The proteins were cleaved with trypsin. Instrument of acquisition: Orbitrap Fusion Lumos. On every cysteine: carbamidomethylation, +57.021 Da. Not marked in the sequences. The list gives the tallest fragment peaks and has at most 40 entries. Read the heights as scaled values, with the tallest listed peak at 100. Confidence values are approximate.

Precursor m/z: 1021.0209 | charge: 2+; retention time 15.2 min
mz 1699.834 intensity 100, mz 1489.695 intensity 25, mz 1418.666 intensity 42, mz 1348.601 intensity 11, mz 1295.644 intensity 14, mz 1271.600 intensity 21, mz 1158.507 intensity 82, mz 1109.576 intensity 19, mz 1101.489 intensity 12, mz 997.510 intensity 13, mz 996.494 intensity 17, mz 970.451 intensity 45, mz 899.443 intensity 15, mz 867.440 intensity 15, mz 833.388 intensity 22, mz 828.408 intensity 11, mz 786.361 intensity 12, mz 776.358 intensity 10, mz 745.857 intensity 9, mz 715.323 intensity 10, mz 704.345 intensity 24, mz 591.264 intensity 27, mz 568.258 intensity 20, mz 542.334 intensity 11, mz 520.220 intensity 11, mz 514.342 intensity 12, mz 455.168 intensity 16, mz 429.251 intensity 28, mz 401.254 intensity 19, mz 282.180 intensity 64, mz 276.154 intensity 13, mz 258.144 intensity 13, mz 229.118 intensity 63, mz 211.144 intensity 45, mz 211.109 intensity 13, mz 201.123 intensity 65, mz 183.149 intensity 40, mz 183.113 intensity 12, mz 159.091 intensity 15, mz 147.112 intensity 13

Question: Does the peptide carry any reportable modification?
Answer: No, nothing to report.

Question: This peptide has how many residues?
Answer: 18 residues long.

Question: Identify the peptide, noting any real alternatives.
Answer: EVLPLAFLGMHEIADEEK, probability 0.99

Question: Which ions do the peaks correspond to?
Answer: 1699.83 y15; 1158.51 y10; 201.12 a2; 282.18 internal PLA; 229.12 b2; 211.14 internal LP; 970.45 y8; 1418.67 y12; 183.15 internal LP-28; 429.25 internal PLAF; 591.26 y5; 1489.70 y13; 704.35 y6; 833.39 y7; 1271.60 y11; 455.17 internal GMHE; 211.11 b2-18; 147.11 y1; 276.15 y2; 258.14 y2-18; 1101.49 y9; 520.22 y4; 542.33 internal PLAFL

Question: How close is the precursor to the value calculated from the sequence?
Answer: By calculation the m/z is 1021.0192, which means an error of +1.7 ppm.

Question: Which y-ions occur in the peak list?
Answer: y1, y2, y4, y5, y6, y7, y8, y9, y10, y11, y12, y13 and y15.

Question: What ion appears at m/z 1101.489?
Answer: m/z 1101.489 is labelled y9, which refers to the last 9 residues (MHEIADEEK), charge 1+.

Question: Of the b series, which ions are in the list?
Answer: b2.